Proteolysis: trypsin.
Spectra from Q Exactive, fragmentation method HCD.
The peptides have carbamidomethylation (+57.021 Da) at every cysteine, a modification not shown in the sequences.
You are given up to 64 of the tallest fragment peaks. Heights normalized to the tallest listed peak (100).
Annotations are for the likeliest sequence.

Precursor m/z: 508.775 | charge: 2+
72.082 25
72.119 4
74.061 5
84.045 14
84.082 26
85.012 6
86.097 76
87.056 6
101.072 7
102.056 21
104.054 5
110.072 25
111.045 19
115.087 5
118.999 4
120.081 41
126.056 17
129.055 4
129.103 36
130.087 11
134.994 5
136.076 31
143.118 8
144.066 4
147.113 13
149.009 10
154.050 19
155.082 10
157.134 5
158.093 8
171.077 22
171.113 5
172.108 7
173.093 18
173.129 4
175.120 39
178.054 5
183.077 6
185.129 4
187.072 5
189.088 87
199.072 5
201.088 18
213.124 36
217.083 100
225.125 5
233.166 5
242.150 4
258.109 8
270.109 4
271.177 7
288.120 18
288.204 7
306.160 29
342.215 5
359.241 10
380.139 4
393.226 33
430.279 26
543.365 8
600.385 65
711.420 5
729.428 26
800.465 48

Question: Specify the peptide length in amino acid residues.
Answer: It contains 10 residues.

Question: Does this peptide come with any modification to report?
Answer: No.

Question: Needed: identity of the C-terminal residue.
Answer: R, that is, arginine.

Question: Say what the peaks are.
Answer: b2 217.08; a2 189.09; immonium L/I 86.10; y6 600.39; y8 800.47; y1 175.12; y7 729.43; y4 430.28; immonium E 102.06; internal-EA 201.09; b3 288.12; internal-EA-CO 173.09; immonium E-H2O 84.05; y3 359.24; internal-AEG 258.11; y1-NH3 158.09; internal-GL-CO 143.12; y5 543.37; y2 288.20; y2-NH3 271.18; internal-EA-H2O 183.08; b2-H2O 199.07; y7-H2O 711.42; internal-EG 187.07; internal-GL 171.11; internal-LA-CO 157.13; y3-NH3 342.22; internal-GLA 242.15; internal-LA 185.13; b3-H2O 270.11

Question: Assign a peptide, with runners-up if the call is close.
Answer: SEAEGLAALR
Chance of being right: 0.99

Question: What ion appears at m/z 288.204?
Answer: That peak, m/z 288.204, is y2: the last 2 residues (LR), charge 1+.

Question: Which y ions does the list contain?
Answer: y1, y2, y3, y4, y5, y6, y7 and y8.